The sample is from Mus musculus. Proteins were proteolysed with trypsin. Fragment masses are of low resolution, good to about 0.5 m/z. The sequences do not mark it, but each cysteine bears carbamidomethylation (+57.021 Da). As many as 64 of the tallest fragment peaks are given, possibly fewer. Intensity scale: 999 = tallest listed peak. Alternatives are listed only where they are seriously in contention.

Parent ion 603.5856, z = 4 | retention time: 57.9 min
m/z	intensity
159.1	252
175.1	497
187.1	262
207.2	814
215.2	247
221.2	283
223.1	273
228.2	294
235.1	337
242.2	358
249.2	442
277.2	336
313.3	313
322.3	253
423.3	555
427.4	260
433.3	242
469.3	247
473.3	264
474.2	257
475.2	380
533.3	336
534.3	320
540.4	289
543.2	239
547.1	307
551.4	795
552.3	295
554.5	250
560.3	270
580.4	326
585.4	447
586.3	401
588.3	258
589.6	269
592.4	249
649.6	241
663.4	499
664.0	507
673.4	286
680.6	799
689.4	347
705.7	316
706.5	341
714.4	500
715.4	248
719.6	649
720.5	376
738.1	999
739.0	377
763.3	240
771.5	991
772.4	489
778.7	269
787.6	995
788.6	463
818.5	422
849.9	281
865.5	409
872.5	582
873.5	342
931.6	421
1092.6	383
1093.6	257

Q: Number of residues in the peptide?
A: It contains 22 residues.

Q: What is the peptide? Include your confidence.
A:
1. IKGAGLQLFRPSGITTGYQTFR, 0.99

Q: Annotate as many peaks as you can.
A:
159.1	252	none
175.1	497	y(1)
187.1	262	none
207.2	814	none
215.2	247	none
221.2	283	none
223.1	273	none
228.2	294	none
235.1	337	none
242.2	358	b(2)
249.2	442	none
277.2	336	none
313.3	313	none
322.3	253	y(2)
423.3	555	y(3)
427.4	260	b(5)
433.3	242	none
469.3	247	none
473.3	264	none
474.2	257	none
475.2	380	none
533.3	336	none
534.3	320	none
540.4	289	b(6)
543.2	239	b(10)++
547.1	307	none
551.4	795	y(4)
552.3	295	y(4) iso1
554.5	250	none
560.3	270	none
580.4	326	none
585.4	447	none
586.3	401	none
588.3	258	none
589.6	269	none
592.4	249	none
649.6	241	none
663.4	499	b(13)++
664.0	507	none
673.4	286	none
680.6	799	none
689.4	347	none
705.7	316	none
706.5	341	none
714.4	500	y(5)
715.4	248	y(5) iso1
719.6	649	none
720.5	376	none
738.1	999	none
739.0	377	none
763.3	240	none
771.5	991	y(6)
772.4	489	y(6) iso1
778.7	269	none
787.6	995	none
788.6	463	none
818.5	422	none
849.9	281	b(17)++
865.5	409	none
872.5	582	y(7)
873.5	342	y(7) iso1
931.6	421	none
1092.6	383	none
1093.6	257	none

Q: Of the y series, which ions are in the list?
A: y1, y2, y3, y4, y5, y6 and y7.

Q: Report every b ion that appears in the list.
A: b2, b5, b6, b10, b13 and b17.